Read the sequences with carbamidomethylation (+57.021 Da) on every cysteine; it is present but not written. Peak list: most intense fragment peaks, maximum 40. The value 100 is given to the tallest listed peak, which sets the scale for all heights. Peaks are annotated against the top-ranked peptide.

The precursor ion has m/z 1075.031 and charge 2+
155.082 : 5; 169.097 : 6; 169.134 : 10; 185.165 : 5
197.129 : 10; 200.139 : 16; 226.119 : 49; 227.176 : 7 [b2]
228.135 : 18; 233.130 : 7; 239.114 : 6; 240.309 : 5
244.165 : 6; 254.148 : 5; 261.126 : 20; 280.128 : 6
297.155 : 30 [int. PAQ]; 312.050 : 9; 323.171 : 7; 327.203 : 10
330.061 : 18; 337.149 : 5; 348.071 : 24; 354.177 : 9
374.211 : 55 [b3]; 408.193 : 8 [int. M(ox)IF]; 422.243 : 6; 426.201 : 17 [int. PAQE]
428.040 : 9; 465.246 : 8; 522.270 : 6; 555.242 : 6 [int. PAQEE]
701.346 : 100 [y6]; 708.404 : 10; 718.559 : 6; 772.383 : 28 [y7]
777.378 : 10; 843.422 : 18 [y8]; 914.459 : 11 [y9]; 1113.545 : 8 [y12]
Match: LIM(ox)IFDSAEGAAAAAPAQEEK
How sure: probable
PTMs: oxidation on M3; Theoretical neutral mass: 2148.0409 Da; Intensity explained: 48%; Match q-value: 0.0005; Precursor neutral mass: 2148.047 Da; Order not fixed by the main ion series: I4-E9, G10-A12, P16-K21

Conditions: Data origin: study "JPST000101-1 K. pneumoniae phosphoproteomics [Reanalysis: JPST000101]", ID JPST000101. Species sampled: Klebsiella pneumoniae. The sample: extract: phosphopeptide enrichment. Digested with trypsin. Data were collected on TripleTOF 5600.